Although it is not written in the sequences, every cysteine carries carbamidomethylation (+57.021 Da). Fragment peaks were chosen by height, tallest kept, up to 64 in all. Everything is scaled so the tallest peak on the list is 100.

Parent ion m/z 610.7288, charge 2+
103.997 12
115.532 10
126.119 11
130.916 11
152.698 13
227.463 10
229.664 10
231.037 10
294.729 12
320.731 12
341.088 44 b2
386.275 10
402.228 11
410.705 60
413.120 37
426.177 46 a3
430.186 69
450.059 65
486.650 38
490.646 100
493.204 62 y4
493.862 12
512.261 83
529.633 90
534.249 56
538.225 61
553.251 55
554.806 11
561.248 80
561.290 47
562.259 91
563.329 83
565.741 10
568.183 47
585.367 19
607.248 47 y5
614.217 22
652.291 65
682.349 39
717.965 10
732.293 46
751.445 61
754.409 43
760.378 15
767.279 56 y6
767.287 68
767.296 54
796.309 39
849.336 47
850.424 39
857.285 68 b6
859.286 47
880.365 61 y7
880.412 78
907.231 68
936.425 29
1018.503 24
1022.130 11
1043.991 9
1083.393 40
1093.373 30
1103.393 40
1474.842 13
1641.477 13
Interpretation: PY[Phospho]ICNECGK
Certainty: strong
Other candidates: PY[Phospho]LCNECGK [very weak]
The sequence fits with Ile and with Leu.
PTMs: phosphorylation on Y2; Formula: C47H74N13O19PS2; Calculated mass: 1219.4403 Da; Intensity explained: 15%; Bond coverage: 5 of 8

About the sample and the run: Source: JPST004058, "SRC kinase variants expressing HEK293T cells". The analysed material came from Homo sapiens. Recorded for this sample: strain: HEK293T; material: cell lysate; extract: TiO2 phosphopeptide enrichment. Digestion protease: trypsin.